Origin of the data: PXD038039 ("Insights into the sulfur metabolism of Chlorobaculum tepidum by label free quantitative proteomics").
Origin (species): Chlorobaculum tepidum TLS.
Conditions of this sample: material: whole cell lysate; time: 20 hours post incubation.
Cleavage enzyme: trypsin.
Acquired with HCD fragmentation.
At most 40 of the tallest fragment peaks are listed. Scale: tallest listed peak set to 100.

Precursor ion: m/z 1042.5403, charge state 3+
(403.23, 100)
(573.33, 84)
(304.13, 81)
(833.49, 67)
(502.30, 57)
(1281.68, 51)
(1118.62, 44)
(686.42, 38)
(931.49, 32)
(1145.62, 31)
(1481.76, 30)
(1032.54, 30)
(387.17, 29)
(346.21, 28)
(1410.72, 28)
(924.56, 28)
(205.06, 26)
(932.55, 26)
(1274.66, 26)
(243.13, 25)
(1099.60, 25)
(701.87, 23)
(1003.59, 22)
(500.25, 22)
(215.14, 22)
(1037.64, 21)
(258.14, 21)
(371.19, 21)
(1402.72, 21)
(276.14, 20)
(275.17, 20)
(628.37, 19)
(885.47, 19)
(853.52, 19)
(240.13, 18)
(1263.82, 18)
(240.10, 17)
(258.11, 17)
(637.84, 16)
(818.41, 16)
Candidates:
  M[+15.9949]GVTIGKDITLEQLEAEYDAVFIAVGAQK: confident, 99%
Modified residues: oxidation on M1; Molecular formula: C139H225N33O46S; Monoisotopic mass: 3124.6002 Da; Mass error: -0.4 ppm; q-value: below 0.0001; Residues the ladder does not order: M1-G2, T4-D8, L14-E15, Q28-K29
Fragment annotation: 205.06 b2, 215.14 internal TI, 240.10 internal EQ-H2O, 240.13 b3-CH4SO, 243.13 internal LE, 258.11 internal EQ, 258.14 y2-NH3, 275.17 y2, 276.14 a3, 304.13 b3, 346.21 y3, 371.19 internal LEQ, 387.17 b4-H2O, 403.23 y4, 500.25 b5-H2O, 502.30 y5, 573.33 y6, 637.84 b12 2+, 686.42 y7, 701.87 b13 2+, 818.41 b8, 833.49 y8, 931.49 b9, 932.55 y9, 1003.59 y10, 1032.54 b10, 1118.62 y11, 1145.62 b11, 1274.66 b12, 1281.68 y12, 1402.72 b13, 1410.72 y13, 1481.76 y14